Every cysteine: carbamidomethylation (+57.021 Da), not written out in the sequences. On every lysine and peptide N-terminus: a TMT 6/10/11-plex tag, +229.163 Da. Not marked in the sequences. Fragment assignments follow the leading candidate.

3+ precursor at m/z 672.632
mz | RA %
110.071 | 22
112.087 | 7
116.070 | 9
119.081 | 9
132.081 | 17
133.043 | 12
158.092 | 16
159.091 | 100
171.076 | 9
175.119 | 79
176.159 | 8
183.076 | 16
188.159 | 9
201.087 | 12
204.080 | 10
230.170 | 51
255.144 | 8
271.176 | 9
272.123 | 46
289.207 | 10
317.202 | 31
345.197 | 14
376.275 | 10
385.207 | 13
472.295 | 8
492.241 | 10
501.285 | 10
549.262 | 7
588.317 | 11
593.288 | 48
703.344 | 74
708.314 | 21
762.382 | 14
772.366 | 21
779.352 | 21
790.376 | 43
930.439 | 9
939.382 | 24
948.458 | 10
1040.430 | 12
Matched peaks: 175.119 is y1 +R | 492.241 is y4 +STE | 593.288 is y5 +T | 708.314 is y6 +D | 779.352 is y7 +A | 939.382 is y8 +C | 1040.430 is y9 +T | 317.202 is b1 +S | 501.285 is b3 +PS | 588.317 is b4 +S | 703.344 is b5 +D | 790.376 is b6 +S | 158.092 is y1-NH3 | 772.366 is b6-H2O | 289.207 is a1 | 762.382 is a6 | 272.123 is PSS internal | 112.087 is imm R-NH3 | 133.043 is imm C(cam) | 159.091 is imm W | 230.170 is tag ion
Candidate: SPSSDSWTCADTSTER, 99%
PTMs: only the fixed ones
Theoretical neutral mass: 2014.8741 Da
Explained intensity: 76%
Bond coverage: 12 of 15
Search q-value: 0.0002
Protein match: ADP-ribosylation factor GTPase-activating protein 1 (ARFGAP1, Q8N6T3)
Position in protein: 343-358
Residues whose order the peaks leave open: P2-S3, S13-E15

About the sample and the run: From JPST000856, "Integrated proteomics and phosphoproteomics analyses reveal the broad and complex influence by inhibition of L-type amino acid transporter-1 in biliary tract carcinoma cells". The sample is from Homo sapiens. Conditions of this sample: strain: KKU-100; material: biliary tract cancer cells; extract: whole proteome. Proteins were proteolysed with trypsin. What were the spectra measured on? Q Exactive.